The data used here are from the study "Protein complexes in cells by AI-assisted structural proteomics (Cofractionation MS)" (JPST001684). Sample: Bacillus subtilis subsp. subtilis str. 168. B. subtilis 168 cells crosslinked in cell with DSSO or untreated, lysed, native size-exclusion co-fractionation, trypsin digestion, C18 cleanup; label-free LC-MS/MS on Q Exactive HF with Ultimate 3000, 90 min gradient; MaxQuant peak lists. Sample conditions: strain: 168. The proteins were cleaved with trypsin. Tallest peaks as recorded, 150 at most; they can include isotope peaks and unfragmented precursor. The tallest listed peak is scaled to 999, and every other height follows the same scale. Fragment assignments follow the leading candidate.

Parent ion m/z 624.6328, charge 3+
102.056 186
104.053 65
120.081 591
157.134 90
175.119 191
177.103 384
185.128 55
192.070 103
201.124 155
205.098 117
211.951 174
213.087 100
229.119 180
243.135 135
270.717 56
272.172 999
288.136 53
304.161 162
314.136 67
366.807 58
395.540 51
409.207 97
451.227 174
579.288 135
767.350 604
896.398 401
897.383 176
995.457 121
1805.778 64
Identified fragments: -
ID: unknown